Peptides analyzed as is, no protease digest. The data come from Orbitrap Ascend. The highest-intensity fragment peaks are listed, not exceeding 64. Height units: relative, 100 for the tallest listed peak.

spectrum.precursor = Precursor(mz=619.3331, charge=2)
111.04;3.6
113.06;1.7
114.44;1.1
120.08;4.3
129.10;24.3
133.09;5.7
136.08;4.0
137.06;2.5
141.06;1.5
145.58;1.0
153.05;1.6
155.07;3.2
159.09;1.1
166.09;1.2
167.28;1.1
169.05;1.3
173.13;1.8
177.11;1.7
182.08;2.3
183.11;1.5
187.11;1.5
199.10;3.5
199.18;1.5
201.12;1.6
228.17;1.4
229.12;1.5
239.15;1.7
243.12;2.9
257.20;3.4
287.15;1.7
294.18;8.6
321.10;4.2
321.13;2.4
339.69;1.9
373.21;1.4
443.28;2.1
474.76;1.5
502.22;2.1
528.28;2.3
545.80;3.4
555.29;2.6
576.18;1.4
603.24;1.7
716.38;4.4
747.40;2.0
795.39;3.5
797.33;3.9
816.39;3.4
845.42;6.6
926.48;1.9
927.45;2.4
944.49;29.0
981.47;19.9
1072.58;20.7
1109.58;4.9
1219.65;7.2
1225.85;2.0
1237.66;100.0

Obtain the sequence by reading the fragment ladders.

From precursor m/z 619.3331 and charge 2+, the neutral mass comes to 1236.652 Da.

The y series is read from the C-terminus and starts from water plus a proton (19.018):
y1 166.09: +147.07 = F
y2 294.18: +128.09 = K
y ion 795.39: +501.21 = a gap (residues unknown)
y ion 981.47: +186.08 = W
y ion 1109.58: +128.11 = K
Difference between MH+ and the last y ion: 128.08 = K

Start at 1.007 (a proton) and follow the b series from the N-terminus:
b2 257.20: +256.19 = possibly K + K
b3 443.28: +186.08 = W
b ion 716.38: +273.10 = a gap that may be S + W (this step gives no order)
b ion 845.42: +129.04 = E
b ion 944.49: +99.07 = V
b ion 1072.58: +128.09 = K
Gap between the last b ion and the whole peptide (MH+, less water): 147.07 = F

What the steps support is KKW[gap 273.10]EVKF; they leave the rest open.

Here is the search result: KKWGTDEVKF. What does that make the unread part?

273.10 = GTD (calculated 273.096)
Calculated mass 1236.650 Da; observed 1236.652 Da.

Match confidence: very strong, 99%
Peak annotations: 166.09 (y1), 294.18 (y2), 795.39 (y7), 981.47 (y8), 1109.58 (y9), 555.29 (y9²⁺), 257.20 (b2), 443.28 (b3), 716.38 (b6), 845.42 (b7), 944.49 (b8), 1072.58 (b9), 926.48 (b8-H2O), 927.45 (b8-NH3), 528.28 (b9-NH3²⁺), 1237.66 (precursor), 120.08 (imm(F)), 159.09 (imm(W))